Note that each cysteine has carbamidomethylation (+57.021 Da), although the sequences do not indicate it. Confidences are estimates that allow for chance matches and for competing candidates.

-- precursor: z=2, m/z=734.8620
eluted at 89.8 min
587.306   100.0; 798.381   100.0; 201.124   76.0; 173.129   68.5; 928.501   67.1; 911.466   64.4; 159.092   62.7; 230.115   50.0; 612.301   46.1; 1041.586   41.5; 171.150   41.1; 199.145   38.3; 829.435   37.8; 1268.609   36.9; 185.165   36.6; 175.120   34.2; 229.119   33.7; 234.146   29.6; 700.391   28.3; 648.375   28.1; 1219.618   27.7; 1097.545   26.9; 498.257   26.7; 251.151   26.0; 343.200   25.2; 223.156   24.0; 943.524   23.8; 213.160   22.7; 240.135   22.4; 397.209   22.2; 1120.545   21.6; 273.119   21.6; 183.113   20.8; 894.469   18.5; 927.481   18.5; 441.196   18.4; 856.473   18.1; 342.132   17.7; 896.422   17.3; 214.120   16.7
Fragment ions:
159.092 → imm. W
173.129 → a2
183.113 → b2-18
201.124 → b2
234.146 → y2
240.135 → b3-18
273.119 → internal-TGN
397.209 → y3
498.257 → y4
612.301 → y5
798.381 → y6
911.466 → y7
1097.545 → y8
1268.609 → y10
Top candidate: VTGNWLWNTYSK 0.90
Elemental formula: C69H97N17O19
Calculated mass: 1467.7147 Da
Precursor mass error: -3.5 ppm
Matched intensity: 43%
Bonds covered: 8 of 11
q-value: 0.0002
From protein: Acyl-coenzyme A oxidase (101744530, A0A8R2AS21)
Organism: Bombyx mori
Observed mass: 1467.709 Da
Stretches of unproven order: V1-T2, G3-N4, S11-K12

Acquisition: Sample origin: Bombyx mori. Sample conditions: material: whole animal; time: pupa, day 3 post-pupation; stage: pupa. Enzyme: trypsin. These are HCD spectra acquired on Orbitrap Exploris 480.